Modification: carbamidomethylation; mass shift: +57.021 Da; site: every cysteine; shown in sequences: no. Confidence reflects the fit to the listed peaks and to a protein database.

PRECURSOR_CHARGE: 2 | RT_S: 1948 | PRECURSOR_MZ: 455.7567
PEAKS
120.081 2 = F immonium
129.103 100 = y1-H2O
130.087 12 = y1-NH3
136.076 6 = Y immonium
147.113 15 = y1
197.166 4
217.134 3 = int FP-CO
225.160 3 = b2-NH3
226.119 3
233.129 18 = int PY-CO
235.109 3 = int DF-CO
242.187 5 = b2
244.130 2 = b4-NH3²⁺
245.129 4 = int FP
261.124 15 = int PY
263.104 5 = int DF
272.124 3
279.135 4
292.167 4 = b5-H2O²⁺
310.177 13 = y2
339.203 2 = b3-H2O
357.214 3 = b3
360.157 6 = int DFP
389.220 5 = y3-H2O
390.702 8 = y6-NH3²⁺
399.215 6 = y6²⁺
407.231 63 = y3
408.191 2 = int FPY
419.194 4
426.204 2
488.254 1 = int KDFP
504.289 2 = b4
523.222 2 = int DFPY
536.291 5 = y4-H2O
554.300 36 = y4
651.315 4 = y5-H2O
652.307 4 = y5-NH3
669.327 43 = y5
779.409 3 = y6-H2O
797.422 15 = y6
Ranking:
1. LKDFPYK: 99%
Formula: C45H67N9O11
Calculated mass: 909.4960 Da
Share of listed intensity explained: 96%
Bonds covered: 6 of 6
Protein: Protein-arginine deiminase type-1 (PADI1, Q9ULC6)
Taxon: Homo sapiens
Observed mass: 909.499 Da
Order taken from the database: none

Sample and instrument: The biological source of the sample is Homo sapiens. Fragmentation mode: HCD.